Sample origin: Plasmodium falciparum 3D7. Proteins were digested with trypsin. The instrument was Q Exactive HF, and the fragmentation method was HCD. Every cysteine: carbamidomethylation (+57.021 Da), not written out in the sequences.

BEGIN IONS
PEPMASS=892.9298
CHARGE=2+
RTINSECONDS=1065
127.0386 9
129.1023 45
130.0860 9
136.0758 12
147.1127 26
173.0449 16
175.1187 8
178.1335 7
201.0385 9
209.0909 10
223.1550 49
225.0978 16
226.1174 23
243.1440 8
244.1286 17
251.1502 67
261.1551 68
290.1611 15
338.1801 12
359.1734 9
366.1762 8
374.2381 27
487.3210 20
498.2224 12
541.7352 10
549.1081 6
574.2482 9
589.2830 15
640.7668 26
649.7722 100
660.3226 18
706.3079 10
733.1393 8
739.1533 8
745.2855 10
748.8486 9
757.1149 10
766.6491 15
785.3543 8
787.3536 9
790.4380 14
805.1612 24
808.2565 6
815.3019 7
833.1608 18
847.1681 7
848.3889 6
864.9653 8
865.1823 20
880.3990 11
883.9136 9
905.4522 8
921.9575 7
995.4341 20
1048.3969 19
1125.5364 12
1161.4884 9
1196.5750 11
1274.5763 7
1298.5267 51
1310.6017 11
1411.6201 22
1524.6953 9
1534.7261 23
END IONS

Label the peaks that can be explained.
y1-18 = 129.10, y1-17 = 130.09, Imm-Y = 136.08, y1 = 147.11, a2 = 223.16, internal SH = 225.10, y2-18 = 243.14, y2-17 = 244.13, b2 = 251.15, y2 = 261.16, b3 = 338.18, y3 = 374.24, y4 = 487.32, b9^2+ = 498.22, b10^2+ = 541.74, b5 = 589.28, b12-18^2+ = 640.77, b12^2+ = 649.77, b6 = 660.32, b13^2+ = 706.31, y7 = 790.44, b8 = 880.40, prec-18^2+ = 883.91, y8 = 905.45, b9 = 995.43, y10 = 1125.54, y11 = 1196.58, b12 = 1298.53, y12 = 1310.60, b13 = 1411.62, b14 = 1524.70, y14 = 1534.73

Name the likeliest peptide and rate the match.
HLSHNAGYDSTDILNK - very strong, 99%

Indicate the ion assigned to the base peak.
The signal at m/z 649.7722 is annotated b12^2+: the first 12 residues (HLSHNAGYDSTD), charge 2+.

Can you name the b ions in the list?
b2, b3, b5, b6, b8, b9, b10, b12, b13 and b14.